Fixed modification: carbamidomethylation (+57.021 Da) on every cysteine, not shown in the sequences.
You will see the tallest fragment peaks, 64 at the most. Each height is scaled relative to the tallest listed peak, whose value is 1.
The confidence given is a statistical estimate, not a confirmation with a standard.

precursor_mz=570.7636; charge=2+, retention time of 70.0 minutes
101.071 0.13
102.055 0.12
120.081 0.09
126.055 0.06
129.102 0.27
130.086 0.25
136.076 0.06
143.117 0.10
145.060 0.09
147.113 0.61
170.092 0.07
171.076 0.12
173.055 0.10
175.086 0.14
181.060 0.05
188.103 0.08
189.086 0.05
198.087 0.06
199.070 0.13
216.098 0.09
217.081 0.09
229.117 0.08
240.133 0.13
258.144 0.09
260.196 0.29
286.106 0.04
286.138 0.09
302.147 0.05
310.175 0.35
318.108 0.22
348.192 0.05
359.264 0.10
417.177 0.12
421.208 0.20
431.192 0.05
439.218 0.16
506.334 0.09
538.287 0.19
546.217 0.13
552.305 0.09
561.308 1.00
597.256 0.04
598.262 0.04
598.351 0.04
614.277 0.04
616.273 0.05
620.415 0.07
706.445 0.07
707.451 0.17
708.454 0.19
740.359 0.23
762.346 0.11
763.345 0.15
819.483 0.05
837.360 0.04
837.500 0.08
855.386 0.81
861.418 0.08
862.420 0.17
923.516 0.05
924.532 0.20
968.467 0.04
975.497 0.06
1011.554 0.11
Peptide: DGIDW[Oxidation]VEYK
Estimated probability: 90%
Not ruled out: none close
Mods: oxidation on W5
Molecular formula: C52H73N11O18
Error: -0.8 ppm
Bond coverage: 7 of 8
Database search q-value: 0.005
Source protein: Ferredoxin--NADP reductase, chloroplastic (AXG93_3612s1120, A0A176WBD1)
Location: 351-359
Protein's organism: Marchantia polymorpha
Marked peaks: 102.06: imm E; 129.10: y1-H2O; 130.09: y1-NH3; 136.08: imm Y; 145.06: a2; 147.11: y1; 173.06: b2; 258.14: a3; 286.14: b3; 310.18: y2; 417.18: internal-DW[Oxidation]V; 421.21: y3-H2O; 431.19: internal-IDW[Oxidation]; 439.22: y3; 538.29: y4; 546.22: internal-DW[Oxidation]VE; 740.36: y5; 855.39: y6; 968.47: y7

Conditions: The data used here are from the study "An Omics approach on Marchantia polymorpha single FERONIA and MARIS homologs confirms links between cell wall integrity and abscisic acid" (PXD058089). The sample under study is from Marchantia polymorpha. Recorded for this sample: run type: fraction series; material: thallus with rhizoids; pooled conditions: Tak-1, Tak-2, Mpfer-1, Mpmri-1; extract: strong cation exchange fractionation; fraction: SCX fraction 5. The peptides come from proteins digested with trypsin. Which instrument and fragmentation? Q Exactive Plus and HCD.